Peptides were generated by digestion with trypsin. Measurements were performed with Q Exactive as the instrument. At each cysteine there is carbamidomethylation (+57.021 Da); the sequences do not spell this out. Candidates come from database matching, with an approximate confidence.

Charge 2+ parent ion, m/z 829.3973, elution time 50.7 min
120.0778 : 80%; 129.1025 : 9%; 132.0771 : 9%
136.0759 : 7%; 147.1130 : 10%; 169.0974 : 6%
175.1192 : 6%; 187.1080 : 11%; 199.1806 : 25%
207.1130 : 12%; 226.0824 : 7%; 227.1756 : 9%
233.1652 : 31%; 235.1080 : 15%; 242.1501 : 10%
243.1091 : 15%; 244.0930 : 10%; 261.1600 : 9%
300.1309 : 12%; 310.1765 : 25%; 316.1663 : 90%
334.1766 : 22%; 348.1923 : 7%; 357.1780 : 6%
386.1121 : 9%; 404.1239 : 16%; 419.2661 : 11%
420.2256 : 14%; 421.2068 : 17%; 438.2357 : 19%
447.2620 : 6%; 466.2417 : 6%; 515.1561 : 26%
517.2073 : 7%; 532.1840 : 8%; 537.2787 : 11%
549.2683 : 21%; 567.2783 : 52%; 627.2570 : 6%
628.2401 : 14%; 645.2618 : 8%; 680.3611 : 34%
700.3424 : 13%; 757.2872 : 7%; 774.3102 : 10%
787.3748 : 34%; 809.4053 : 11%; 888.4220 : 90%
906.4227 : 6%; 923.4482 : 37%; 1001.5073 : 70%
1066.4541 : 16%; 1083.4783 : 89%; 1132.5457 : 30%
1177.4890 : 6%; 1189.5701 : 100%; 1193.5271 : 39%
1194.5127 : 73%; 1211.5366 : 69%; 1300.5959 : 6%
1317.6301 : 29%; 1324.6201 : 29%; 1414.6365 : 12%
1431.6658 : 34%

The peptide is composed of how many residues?
The peptide has 13 residues.

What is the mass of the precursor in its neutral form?
Neutral mass: 1656.780 Da; formula: (m/z − 1.00728) × 2.

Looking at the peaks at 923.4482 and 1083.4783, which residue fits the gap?
The observed gap, 160.0301, agrees with the residue mass of cysteine (C) with carbamidomethylation, 160.0306.

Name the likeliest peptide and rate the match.
VSFIQCNEIEQYK, secure

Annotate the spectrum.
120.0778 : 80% ?; 129.1025 : 9% y1-H2O; 132.0771 : 9% ?
136.0759 : 7% immonium Y; 147.1130 : 10% y1; 169.0974 : 6% b2-H2O
175.1192 : 6% ?; 187.1080 : 11% b2; 199.1806 : 25% ?
207.1130 : 12% SF-CO internal; 226.0824 : 7% NE-H2O internal; 227.1756 : 9% ?
233.1652 : 31% FI-CO internal; 235.1080 : 15% SF internal; 242.1501 : 10% IQ internal
243.1091 : 15% ?; 244.0930 : 10% NE internal; 261.1600 : 9% FI internal
300.1309 : 12% ?; 310.1765 : 25% y2; 316.1663 : 90% b3-H2O
334.1766 : 22% b3; 348.1923 : 7% SFI internal; 357.1780 : 6% NEI internal
386.1121 : 9% CNE-H2O internal; 404.1239 : 16% CNE internal; 419.2661 : 11% a4
420.2256 : 14% y3-H2O; 421.2068 : 17% y3-NH3; 438.2357 : 19% y3
447.2620 : 6% b4; 466.2417 : 6% ?; 515.1561 : 26% ?
517.2073 : 7% CNEI internal; 532.1840 : 8% QCNE internal; 537.2787 : 11% ?
549.2683 : 21% y4-H2O; 567.2783 : 52% y4; 627.2570 : 6% ?
628.2401 : 14% ?; 645.2618 : 8% ?; 680.3611 : 34% y5
700.3424 : 13% ?; 757.2872 : 7% ?; 774.3102 : 10% ?
787.3748 : 34% ?; 809.4053 : 11% y6; 888.4220 : 90% ?
906.4227 : 6% y7-NH3; 923.4482 : 37% y7; 1001.5073 : 70% ?
1066.4541 : 16% y8-NH3; 1083.4783 : 89% y8; 1132.5457 : 30% ?
1177.4890 : 6% ?; 1189.5701 : 100% ?; 1193.5271 : 39% y9-H2O
1194.5127 : 73% y9-NH3; 1211.5366 : 69% y9; 1300.5959 : 6% ?
1317.6301 : 29% ?; 1324.6201 : 29% y10; 1414.6365 : 12% ?
1431.6658 : 34% ?

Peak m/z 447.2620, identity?
That peak, m/z 447.2620, is b4: the first 4 residues (VSFI), charge 1+.

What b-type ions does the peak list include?
b2, b3 and b4.

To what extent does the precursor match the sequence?
Computed m/z 829.3982, giving -1.0 ppm error.

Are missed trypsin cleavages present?
No missed sites.